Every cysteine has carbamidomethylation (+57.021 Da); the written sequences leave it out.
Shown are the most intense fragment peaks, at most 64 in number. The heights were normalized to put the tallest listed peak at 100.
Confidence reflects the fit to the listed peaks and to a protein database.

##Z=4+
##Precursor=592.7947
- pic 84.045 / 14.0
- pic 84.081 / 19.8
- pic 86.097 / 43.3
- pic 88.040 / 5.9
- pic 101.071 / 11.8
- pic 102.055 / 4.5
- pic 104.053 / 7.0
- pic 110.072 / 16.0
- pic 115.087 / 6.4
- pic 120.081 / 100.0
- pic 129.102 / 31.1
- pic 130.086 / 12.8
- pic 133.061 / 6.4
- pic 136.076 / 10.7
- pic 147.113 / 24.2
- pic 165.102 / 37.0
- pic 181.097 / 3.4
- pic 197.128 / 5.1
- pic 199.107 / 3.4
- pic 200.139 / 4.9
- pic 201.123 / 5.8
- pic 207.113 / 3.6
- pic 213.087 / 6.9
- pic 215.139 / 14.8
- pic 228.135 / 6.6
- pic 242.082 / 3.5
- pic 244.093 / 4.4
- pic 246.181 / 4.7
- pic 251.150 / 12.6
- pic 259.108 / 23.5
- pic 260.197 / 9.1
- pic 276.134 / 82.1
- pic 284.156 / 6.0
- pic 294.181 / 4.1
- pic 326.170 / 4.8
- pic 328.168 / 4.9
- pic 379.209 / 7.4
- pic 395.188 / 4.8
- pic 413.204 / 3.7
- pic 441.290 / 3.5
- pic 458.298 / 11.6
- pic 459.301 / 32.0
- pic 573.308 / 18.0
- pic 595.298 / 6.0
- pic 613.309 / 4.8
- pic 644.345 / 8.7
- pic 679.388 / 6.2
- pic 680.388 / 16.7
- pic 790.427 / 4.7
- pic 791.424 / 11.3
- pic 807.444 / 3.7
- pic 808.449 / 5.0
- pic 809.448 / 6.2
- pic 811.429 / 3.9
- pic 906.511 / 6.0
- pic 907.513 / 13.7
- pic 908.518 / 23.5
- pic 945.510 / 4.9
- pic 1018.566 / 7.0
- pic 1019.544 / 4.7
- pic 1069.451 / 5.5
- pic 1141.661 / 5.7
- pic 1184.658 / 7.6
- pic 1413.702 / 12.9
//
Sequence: LHQFSVDQPDLNYHEEAVVK - 0.90
Calculated mass: 2367.1495 Da | Mass error: +0.1 ppm | Share of listed intensity explained: 43% | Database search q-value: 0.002 | Protein's organism: Nematostella vectensis | Observed mass: 2367.150 Da | Peptide ends: one end was not made by the enzyme | Residues the ladder does not order: L1-H2, F4-S5, V6-Q8, P9-Y13, H14-V18
Interpreted peaks:
mz,ion
120.081,immonium F
86.097,immonium L/I
129.102,y1-18
147.113,y1
84.081,immonium K-17
110.072,immonium H
84.045,immonium E-18
1413.702,y12
130.086,y1-17
251.150,b2
101.071,immonium Q
136.076,immonium Y
379.209,b3
595.298,b5-18
88.040,immonium D
613.309,b5
326.170,int(PDL)
246.181,y2
102.055,immonium E
811.429,y7

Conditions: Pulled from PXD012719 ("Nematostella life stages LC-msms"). Derived from Nematostella vectensis. Cleaved with trypsin. Instrument of acquisition: Q Exactive. Multiply charged fragments may be listed at their singly charged m/z, since the data were charge-deconvoluted.